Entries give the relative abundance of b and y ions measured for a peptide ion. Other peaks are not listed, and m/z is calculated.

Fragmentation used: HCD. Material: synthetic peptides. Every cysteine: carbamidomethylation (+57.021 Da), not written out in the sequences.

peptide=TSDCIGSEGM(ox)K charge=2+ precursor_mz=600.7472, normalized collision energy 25
	147.113=9% y1
	189.087=17% b2
	304.114=11% b3
	351.170=8% y3
	449.194=7% y8++
	464.145=13% b4
	480.212=6% y4
	506.707=12% y9++
	550.223=10% y10++
	567.244=12% y5
	577.229=16% b5
	624.266=100% y6
	737.350=21% y7
	897.380=17% y8
	1012.407=26% y9
	1099.439=2% y10

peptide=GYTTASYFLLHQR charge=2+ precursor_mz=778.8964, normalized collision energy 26
	175.119=19% y1
	221.092=18% b2
	303.178=29% y2
	322.140=13% b3
	423.187=5% b4
	440.236=60% y3
	494.225=7% b5
	532.288=6% y8++
	553.320=35% y4
	567.806=12% y9++
	581.257=7% b6
	618.330=39% y10++
	666.405=34% y5
	668.854=74% y11++
	744.320=4% b7
	750.386=7% y12++
	813.473=53% y6
	891.388=4% b8
	976.536=44% y7
	1004.472=5% b9
	1063.568=100% y8
	1117.556=5% b10
	1134.605=42% y9
	1235.653=26% y10
	1254.615=14% b11
	1336.701=5% y11
	1382.674=7% b12

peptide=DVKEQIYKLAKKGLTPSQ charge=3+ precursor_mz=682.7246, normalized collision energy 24
	147.076=53% y1
	215.103=11% b2
	234.108=13% y2
	331.161=71% y3
	343.198=3% b3
	432.209=16% y4
	465.274=2% y9++
	472.240=8% b4
	502.774=2% b8++
	521.816=8% y10++
	559.316=10% b9++
	585.864=5% y11++
	594.835=5% b10++
	602.314=3% y6
	658.882=6% b11++
	667.396=11% y12++
	713.383=5% b6
	722.930=10% b12++
	723.938=6% y13++
	730.409=6% y7
	751.440=6% b13++
	787.967=18% y14++
	807.983=21% b14++
	852.488=47% y15++
	858.504=100% y8
	876.446=6% b7
	907.033=5% b16++
	916.536=42% y16++
	929.541=8% y9
	950.549=52% b17++
	1004.541=6% b8
	1042.625=6% y10

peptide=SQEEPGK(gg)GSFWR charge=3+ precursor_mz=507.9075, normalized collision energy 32
	175.119=8% y1
	216.098=27% b2
	345.140=7% b3
	361.198=8% y2
	447.733=6% y6++
	474.183=6% b4
	476.243=3% y7++
	508.267=15% y3
	524.770=100% y8++
	595.299=14% y4
	628.257=2% b6
	652.320=79% y5
	894.458=6% y6
	951.480=10% y7
	1048.532=12% y8

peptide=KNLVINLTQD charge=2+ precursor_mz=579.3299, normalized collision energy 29
	134.045=13% y1
	243.145=10% b2
	262.103=100% y2
	341.716=12% b6++
	356.229=20% b3
	363.151=48% y3
	398.258=10% b7++
	448.782=24% b8++
	455.298=61% b4
	476.235=9% y4
	512.811=3% b9++
	568.382=73% b5
	590.278=12% y5
	682.425=76% b6
	703.362=10% y6
	795.509=68% b7
	896.556=54% b8
	1024.615=3% b9

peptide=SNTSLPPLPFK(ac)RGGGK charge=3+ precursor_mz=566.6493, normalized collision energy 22
	202.082=16% b2
	303.130=6% b3
	444.756=3% y8++
	503.246=3% b5
	549.825=3% y10++
	598.351=100% y11++
	654.893=15% y12++
	698.409=27% y13++
	748.933=35% y14++
	888.505=3% y8

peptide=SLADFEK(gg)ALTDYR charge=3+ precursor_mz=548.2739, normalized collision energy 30
	175.119=33% y1
	201.123=63% b2
	272.160=8% b3
	277.632=2% y4++
	338.182=100% y2
	387.187=5% b4
	453.209=24% y3
	490.762=13% y7++
	554.257=75% y4
	628.817=24% y9++
	663.298=3% b6
	667.341=57% y5
	686.331=11% y10++
	721.849=40% y11++
	738.378=72% y6
	778.391=2% y12++
	976.473=10% b8
	980.516=20% y7
	1109.559=10% y8
	1256.627=2% y9

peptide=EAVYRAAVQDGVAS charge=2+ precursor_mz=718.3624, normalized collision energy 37
	106.050=16% y1
	177.087=41% y2
	201.087=36% b2
	300.155=10% b3
	381.201=2% b7++
	494.764=2% b9++
	552.278=2% b10++
	580.788=2% b11++
	619.320=14% b5
	630.323=2% b12++
	690.357=11% b6
	761.394=33% b7
	860.462=50% b8
	973.506=3% y10
	988.521=20% b9
	1103.548=44% b10
	1136.569=4% y11
	1160.569=100% b11
	1235.638=2% y12
	1259.638=8% b12

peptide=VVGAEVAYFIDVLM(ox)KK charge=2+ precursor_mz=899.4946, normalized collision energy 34
	147.113=27% y1
	199.144=58% b2
	256.166=98% b3
	275.208=19% y2
	327.203=33% b4
	422.243=44% y3
	456.245=92% b5
	505.291=7% y8++
	535.327=46% y4
	555.314=19% b6
	586.823=8% y9++
	622.341=8% y10++
	626.351=14% b7
	634.396=40% y5
	671.876=9% y11++
	736.397=7% y12++
	749.423=46% y6
	789.414=6% b8
	862.507=32% y7
	1009.575=69% y8
	1172.638=79% y9
	1243.676=100% y10
	1342.744=30% y11
	1471.786=19% y12
	1599.845=22% y14

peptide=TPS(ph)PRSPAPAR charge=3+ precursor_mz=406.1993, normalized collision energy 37
	172.108=4% y3++
	175.119=80% y1
	199.108=40% b2
	246.156=5% y2
	343.209=77% y3
	414.246=11% y4
	426.246=44% y8++
	509.745=18% y9++
	511.299=100% y5
	598.331=9% y6

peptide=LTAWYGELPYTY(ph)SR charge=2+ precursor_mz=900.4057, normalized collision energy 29
	215.139=4% b2
	262.151=1% y2
	286.176=2% b3
	472.255=10% b4
	505.181=4% y3
	606.228=5% y4
	635.319=8% b5
	692.340=2% b6
	757.821=2% y11++
	769.292=5% y5
	821.383=5% b7
	866.344=100% y6
	934.467=4% b8
	979.428=27% y7
	1108.471=5% y8
	1165.493=67% y9
	1328.556=48% y10
	1514.635=6% y11
	1585.672=4% y12

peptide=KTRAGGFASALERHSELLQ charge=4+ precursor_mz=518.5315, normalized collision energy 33
	147.076=73% y1
	260.160=14% y2
	359.703=1% b7++
	395.222=6% b8++
	438.738=4% b9++
	449.249=1% b13+++
	474.257=7% b10++
	494.936=6% b14+++
	523.946=13% b15+++
	530.799=3% b11++
	566.961=100% b16+++
	589.319=4% y5
	595.320=19% b12++
	604.655=38% b17+++
	642.350=4% b18+++
	648.341=1% y18+++
	673.370=4% b13++
	718.399=1% b7
	741.900=5% b14++
	785.416=1% b15++
	789.437=2% b8
	849.937=30% b16++
	876.469=1% b9
	906.479=15% b17++

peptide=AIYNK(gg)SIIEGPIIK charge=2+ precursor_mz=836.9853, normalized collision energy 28
	147.113=15% y1
	185.128=17% b2
	260.197=14% y2
	348.192=8% b3
	373.281=2% y3
	462.235=10% b4
	470.334=12% y4
	527.355=47% y5
	606.372=11% y10++
	656.398=42% y6
	663.393=25% y11++
	704.373=18% b5
	744.925=73% y12++
	769.482=51% y7
	791.405=6% b6
	882.566=27% y8
	904.489=9% b7
	969.598=100% y9
	1017.573=7% b8
	1146.615=9% b9
	1203.637=5% b10
	1211.736=24% y10
	1325.779=22% y11
	1413.774=5% b12
	1488.842=14% y12

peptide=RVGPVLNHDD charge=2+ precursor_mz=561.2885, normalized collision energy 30
	134.045=1% y1
	249.072=9% y2
	256.177=3% b2
	313.198=3% b3
	368.727=1% b7++
	386.131=29% y3
	437.256=32% b8++
	494.770=100% b9++
	500.174=13% y4
	509.319=17% b5
	613.258=7% y5
	622.404=23% b6
	736.446=67% b7
	866.400=2% y8
	873.505=6% b8
	965.469=2% y9